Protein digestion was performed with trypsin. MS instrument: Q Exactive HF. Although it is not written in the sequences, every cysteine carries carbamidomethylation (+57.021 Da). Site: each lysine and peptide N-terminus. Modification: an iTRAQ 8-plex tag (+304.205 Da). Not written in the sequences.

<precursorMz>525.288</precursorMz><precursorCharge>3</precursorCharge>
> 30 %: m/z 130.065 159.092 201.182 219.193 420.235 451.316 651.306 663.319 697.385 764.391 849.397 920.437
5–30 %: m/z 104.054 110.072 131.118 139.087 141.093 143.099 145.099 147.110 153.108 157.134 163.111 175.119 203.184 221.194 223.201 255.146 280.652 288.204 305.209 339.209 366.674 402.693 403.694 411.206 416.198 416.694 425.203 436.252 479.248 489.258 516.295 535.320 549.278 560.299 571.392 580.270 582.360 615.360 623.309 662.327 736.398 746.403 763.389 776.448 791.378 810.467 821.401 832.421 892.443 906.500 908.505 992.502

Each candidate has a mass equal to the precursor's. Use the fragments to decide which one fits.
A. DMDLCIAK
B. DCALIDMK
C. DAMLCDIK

Best fit: B
Matched b and y fragment ions: 2 for A, 9 for B and 2 for C.

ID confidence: very high, 99%
Annotation:
- 104.054: imm M
- 420.235: b1
- 451.316: y1
- 580.270: b2
- 582.360: y2
- 623.309: a3
- 651.306: b3
- 697.385: y3
- 736.398: a4
- 764.391: b4
- 810.467: y4
- 992.502: b6